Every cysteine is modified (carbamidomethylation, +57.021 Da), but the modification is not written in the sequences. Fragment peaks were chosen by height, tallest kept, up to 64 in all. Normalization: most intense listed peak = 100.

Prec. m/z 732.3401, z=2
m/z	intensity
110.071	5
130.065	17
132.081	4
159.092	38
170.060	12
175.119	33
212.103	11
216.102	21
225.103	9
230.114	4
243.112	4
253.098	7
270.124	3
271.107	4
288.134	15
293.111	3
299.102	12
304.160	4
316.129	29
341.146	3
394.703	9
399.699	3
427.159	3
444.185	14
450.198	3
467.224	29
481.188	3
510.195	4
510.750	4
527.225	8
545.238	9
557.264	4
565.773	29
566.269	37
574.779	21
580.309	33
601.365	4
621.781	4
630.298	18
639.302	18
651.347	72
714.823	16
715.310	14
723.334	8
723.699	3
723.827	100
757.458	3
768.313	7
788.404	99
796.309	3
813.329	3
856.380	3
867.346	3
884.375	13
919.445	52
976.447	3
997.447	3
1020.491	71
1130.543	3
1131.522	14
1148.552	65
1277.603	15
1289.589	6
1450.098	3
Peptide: WEQTMHAIYER, almost certain
PTMs: none | Calculated mass: 1462.6663 Da | Backbone bonds with an ion: 10 of 10 | Protein match: Malonyl-CoA-acyl carrier protein transacylase, mitochondrial (MCAT, Q8IVS2) | Measured neutral mass: 1462.666 Da | Order not fixed by the main ion series: none
Ion assignments: 110.071 is Imm-H; 159.092 is Imm-W; 175.119 is y1+; 212.103 is internal QT-H2O; 230.114 is internal QT; 288.134 is a2+; 293.111 is internal YE; 304.160 is y2+; 316.129 is b2+; 394.703 is y6++; 427.159 is b3-NH3+; 444.185 is b3+; 450.198 is y3-NH3+; 467.224 is y3+; 510.750 is y8++; 527.225 is b4-H2O+; 545.238 is b4+; 565.773 is y9-H2O++; 566.269 is y9-NH3++; 574.779 is y9++; 580.309 is y4+; 630.298 is y10-H2O++; 639.302 is y10++; 651.347 is y5+; 723.334 is precursor-H2O++; 723.827 is precursor-NH3++; 788.404 is y6+; 796.309 is b6-NH3+; 813.329 is b6+; 856.380 is a7+; 867.346 is b7-NH3+; 884.375 is b7+; 919.445 is y7+; 997.447 is b8+; 1020.491 is y8+; 1130.543 is y9-H2O+; 1131.522 is y9-NH3+; 1148.552 is y9+; 1277.603 is y10+

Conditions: Organism: Homo sapiens. Proteolytic enzyme: trypsin. These are HCD spectra.